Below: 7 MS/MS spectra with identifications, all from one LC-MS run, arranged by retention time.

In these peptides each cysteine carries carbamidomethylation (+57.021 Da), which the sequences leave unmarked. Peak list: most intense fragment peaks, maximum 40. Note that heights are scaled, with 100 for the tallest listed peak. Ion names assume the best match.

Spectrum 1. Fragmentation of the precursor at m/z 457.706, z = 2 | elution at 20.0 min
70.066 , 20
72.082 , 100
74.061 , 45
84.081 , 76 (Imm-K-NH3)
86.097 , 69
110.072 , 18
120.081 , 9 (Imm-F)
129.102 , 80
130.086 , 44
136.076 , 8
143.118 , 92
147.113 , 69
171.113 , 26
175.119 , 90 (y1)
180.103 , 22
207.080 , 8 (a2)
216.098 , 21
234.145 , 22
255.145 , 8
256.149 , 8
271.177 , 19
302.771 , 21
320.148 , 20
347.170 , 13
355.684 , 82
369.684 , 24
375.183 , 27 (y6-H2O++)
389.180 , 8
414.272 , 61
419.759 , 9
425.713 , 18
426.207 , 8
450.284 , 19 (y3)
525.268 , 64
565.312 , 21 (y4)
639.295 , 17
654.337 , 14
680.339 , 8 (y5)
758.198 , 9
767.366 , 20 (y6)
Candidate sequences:
1. M[Oxidation]SDDFKR (0.99)
Bonds covered: 5 of 6 | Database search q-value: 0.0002

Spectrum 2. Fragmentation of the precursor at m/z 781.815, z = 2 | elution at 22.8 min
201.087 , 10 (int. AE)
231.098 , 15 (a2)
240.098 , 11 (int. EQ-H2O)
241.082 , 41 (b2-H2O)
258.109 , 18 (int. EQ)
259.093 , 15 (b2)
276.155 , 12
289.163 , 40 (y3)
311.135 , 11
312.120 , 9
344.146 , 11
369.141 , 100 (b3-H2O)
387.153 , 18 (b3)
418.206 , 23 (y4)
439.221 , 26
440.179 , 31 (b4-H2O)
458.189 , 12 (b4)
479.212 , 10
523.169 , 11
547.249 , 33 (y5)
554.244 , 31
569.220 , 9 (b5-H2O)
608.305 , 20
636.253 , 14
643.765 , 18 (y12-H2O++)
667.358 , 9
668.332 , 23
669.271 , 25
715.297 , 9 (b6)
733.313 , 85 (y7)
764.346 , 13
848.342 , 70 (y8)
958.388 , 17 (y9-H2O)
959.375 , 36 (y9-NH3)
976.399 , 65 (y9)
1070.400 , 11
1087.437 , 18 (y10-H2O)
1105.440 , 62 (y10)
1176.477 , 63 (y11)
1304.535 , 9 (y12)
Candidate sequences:
1. EEQAEQDGEEEGGR (0.99)
Bonds covered: 9 of 13 | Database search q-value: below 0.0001

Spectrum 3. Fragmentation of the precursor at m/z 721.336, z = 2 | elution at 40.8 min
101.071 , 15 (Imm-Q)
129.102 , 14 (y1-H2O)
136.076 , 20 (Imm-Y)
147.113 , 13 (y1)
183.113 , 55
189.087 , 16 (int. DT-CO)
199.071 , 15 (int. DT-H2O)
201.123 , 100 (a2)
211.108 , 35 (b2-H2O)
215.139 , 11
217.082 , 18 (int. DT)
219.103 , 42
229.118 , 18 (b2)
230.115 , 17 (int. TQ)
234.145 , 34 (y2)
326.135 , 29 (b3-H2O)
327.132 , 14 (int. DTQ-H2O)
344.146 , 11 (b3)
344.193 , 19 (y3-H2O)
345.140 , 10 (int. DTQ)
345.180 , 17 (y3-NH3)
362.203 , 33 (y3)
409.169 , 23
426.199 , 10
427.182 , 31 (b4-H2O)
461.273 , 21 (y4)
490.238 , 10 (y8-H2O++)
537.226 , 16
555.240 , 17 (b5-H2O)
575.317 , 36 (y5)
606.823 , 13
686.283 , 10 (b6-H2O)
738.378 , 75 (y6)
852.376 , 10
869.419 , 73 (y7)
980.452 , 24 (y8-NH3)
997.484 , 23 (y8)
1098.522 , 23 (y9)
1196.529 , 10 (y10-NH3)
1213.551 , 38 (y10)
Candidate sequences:
1. EVDTQMYNVQSK (0.99)
Bonds covered: 10 of 11 | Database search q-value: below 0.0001

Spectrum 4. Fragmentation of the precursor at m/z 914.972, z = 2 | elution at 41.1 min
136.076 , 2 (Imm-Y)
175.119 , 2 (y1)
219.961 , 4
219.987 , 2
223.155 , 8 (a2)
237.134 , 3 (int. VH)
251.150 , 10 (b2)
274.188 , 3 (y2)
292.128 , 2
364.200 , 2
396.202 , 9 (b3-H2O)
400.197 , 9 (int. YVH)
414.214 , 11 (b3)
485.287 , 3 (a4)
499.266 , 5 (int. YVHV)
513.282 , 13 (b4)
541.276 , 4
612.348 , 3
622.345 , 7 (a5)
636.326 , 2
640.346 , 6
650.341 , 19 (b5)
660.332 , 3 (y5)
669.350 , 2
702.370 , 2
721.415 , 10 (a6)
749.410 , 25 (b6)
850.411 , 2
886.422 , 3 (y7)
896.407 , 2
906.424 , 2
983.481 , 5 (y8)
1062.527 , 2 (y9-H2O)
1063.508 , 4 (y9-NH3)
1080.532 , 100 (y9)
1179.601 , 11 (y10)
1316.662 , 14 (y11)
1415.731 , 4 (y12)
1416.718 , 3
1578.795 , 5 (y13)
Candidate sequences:
1. HIYVHVPPPEQEEVR (0.99)
Bonds covered: 10 of 14 | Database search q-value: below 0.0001

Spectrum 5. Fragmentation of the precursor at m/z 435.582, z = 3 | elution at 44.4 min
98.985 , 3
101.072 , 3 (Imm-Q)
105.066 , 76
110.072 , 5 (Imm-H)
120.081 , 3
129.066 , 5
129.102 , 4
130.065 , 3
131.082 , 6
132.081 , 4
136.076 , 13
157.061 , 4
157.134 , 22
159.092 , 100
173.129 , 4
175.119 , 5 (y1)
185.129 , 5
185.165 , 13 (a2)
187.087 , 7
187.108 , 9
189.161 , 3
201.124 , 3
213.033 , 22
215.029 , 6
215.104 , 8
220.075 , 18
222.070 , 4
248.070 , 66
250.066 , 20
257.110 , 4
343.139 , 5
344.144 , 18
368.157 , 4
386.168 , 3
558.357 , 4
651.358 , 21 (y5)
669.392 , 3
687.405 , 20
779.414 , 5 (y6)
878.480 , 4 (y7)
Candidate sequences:
1. VIDVVQPHLER (0.90)
Bonds covered: 4 of 10 | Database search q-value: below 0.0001

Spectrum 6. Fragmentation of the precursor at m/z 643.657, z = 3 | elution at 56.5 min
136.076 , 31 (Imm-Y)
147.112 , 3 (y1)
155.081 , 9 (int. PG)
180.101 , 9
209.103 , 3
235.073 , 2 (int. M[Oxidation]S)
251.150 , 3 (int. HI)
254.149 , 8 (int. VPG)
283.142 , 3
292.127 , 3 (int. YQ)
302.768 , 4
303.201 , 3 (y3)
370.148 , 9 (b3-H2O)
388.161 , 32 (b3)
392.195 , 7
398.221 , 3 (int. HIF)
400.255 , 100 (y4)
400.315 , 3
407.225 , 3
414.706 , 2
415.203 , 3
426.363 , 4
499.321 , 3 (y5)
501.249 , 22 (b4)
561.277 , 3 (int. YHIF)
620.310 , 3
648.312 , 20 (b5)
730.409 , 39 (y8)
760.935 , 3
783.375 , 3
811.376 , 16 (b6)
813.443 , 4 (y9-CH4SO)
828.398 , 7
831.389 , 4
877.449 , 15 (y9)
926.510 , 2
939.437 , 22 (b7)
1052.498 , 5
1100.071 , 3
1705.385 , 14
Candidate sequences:
1. SYHIFYQIM[Oxidation]SGSVPGVK (0.99)
Bonds covered: 11 of 16 | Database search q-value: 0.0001

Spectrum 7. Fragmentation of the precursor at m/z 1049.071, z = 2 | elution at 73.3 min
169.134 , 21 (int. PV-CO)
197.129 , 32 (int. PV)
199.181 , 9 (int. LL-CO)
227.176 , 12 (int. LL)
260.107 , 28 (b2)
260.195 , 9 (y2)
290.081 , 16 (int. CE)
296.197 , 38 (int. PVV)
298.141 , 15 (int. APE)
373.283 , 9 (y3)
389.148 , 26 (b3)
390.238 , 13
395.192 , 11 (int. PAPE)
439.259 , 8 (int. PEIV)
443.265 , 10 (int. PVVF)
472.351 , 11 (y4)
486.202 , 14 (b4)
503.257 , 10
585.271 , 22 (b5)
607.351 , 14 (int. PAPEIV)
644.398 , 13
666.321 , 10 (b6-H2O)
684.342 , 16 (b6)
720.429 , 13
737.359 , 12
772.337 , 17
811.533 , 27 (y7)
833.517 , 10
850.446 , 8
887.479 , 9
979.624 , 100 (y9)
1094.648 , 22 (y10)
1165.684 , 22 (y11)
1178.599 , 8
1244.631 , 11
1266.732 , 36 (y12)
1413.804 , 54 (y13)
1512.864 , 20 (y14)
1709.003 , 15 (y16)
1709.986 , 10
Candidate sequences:
1. VCEPVVFTADPAPEIVLLK (0.99)
Bonds covered: 13 of 18 | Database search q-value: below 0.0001

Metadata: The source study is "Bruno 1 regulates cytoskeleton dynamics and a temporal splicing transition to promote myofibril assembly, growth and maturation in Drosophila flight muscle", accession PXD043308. The material is from Drosophila melanogaster. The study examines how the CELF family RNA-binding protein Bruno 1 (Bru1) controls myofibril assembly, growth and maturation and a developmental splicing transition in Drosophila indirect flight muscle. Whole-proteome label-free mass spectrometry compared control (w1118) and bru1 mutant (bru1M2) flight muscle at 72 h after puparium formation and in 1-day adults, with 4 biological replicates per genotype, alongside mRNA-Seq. Sample conditions: material: flight muscle. Proteins were subjected to digestion with trypsin. Note that the data were acquired on Q Exactive HF with HCD fragmentation.